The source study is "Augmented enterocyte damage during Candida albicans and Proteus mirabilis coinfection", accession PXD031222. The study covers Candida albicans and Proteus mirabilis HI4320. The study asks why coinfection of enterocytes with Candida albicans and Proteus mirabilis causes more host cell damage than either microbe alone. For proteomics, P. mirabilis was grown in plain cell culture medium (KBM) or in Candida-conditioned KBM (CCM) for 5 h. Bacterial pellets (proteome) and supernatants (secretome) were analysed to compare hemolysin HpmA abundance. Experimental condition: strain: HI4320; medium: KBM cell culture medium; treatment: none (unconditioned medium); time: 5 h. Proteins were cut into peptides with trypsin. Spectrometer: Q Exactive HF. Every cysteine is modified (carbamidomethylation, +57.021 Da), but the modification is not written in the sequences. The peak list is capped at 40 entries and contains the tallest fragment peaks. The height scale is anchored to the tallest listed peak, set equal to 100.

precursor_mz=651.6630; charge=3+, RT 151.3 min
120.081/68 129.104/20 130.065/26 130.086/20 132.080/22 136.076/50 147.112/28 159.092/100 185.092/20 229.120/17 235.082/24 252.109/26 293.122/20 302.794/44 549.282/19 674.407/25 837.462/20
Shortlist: {"NHTTIFSEWYSLDLVK": "90%"}
Modifications: none
Calculated mass: 1951.9680 Da
Matched intensity: 76%
Organism: Proteus mirabilis
Observed mass: 1951.967 Da
Order not shown by the fragments: N1-H2, T3-W9, S11-V15
Marked peaks:
imm(F): 120.081
y1-H2O: 129.104
y1-NH3: 130.086
imm(Y): 136.076
y1: 147.112
imm(W): 159.092
internal LD: 229.120
b2-NH3: 235.082
b2: 252.109
b5-H2O: 549.282
y6: 674.407
y7: 837.462